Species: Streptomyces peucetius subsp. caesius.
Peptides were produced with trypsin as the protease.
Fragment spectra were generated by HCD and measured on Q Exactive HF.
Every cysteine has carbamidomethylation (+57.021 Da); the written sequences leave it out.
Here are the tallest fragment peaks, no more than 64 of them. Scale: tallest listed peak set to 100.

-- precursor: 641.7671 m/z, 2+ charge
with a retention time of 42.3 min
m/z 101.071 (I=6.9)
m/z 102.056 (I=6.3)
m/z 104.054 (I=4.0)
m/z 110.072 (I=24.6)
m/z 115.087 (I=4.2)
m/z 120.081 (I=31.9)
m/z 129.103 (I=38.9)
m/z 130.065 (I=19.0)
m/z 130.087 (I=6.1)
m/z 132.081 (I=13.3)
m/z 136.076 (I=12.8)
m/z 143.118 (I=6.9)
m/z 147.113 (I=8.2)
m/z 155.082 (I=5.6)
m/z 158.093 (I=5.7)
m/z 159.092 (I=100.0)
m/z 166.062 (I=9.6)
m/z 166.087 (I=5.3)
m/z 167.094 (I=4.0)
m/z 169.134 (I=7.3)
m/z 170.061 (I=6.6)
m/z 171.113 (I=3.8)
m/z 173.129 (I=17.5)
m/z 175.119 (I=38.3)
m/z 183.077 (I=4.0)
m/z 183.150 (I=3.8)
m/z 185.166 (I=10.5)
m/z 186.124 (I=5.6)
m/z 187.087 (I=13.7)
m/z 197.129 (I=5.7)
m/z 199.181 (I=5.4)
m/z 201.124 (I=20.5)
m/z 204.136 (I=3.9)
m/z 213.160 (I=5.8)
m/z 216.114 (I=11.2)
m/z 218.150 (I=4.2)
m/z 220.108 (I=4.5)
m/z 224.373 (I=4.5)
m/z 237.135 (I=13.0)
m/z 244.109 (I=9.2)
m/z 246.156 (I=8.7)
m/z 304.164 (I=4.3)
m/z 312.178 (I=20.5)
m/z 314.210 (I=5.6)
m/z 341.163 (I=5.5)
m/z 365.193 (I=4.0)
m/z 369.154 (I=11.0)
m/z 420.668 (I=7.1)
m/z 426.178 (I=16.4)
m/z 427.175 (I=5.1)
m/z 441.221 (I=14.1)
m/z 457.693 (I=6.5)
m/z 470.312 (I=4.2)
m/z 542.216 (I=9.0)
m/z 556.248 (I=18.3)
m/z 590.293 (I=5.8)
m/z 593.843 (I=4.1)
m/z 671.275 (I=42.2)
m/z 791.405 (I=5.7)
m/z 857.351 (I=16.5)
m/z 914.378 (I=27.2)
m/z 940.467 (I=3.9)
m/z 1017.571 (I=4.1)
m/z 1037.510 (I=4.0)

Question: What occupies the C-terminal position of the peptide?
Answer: R = arginine.

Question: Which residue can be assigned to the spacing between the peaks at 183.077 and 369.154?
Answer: Subtraction gives 186.077, which matches the residue mass of tryptophan (W) (186.079).

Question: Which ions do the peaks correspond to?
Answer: 101.071 is Q immonium, 102.056 is E immonium, 110.072 is H immonium, 155.082 is a2, 158.093 is y1-NH3, 159.092 is W immonium, 175.119 is y1, 183.077 is b2, 216.114 is WG-CO internal, 244.109 is WG internal, 312.178 is y2, 341.163 is a3, 369.154 is b3, 420.668 is y6-NH3++, 426.178 is b4, 441.221 is y3, 457.693 is y7++, 542.216 is y8-NH3++, 556.248 is y4, 671.275 is y5, 857.351 is y6, 914.378 is y7

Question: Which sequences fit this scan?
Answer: [Gln->pyro-Glu]-QAWGWDDEHR
Match confidence: almost certain, 99%
Runners-up: none

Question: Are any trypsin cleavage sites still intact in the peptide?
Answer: Missed sites: 0.